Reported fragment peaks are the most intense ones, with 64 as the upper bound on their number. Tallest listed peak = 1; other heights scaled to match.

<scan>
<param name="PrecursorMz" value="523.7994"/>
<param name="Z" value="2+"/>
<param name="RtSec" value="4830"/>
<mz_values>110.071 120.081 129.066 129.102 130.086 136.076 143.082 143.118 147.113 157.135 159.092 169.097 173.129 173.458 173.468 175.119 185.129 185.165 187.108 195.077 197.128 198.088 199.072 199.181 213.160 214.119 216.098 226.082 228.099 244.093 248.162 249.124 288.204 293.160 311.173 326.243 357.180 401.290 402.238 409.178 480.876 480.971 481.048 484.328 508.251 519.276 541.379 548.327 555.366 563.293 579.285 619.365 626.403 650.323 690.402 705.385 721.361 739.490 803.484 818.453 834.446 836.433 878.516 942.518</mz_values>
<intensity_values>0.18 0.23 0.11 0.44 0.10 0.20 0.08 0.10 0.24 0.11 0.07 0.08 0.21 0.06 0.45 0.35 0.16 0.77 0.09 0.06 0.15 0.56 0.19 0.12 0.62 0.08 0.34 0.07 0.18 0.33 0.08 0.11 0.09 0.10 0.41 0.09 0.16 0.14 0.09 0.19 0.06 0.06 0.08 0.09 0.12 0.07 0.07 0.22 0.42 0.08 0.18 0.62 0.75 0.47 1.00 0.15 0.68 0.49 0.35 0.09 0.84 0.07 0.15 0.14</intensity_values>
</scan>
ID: VLLAAAVC[+58.0055]TK 0.99
PTMs: carboxymethylation on C8 | Formula: C46H83N11O14S | Calculated mass: 1045.5842 Da | Precursor mass error: +0.1 ppm | Intensity explained: 32% | Backbone bonds with an ion: 8 of 9 | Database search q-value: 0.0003 | Source protein: Coatomer subunit delta (ARCN1, P48444) | Location: 2-11 | Residues the ladder does not order: V1-L2
Annotation: 147.113 y1, 248.162 y2, 409.178 y3, 508.251 y4, 579.285 y5, 650.323 y6, 721.361 y7, 834.446 y8, 213.160 b2, 326.243 b3, 129.102 y1-H2O, 130.086 y1-NH3, 185.165 a2, 214.119 int. AAA

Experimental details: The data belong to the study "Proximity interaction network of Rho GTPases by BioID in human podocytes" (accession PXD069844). Material from Homo sapiens was analysed. Sample details: material: immortalized podocytes, streptavidin pulldown; treatment: BioID bait Cdc42; genotype: wild type. Protease used: trypsin. For these measurements the instrument was Orbitrap Fusion.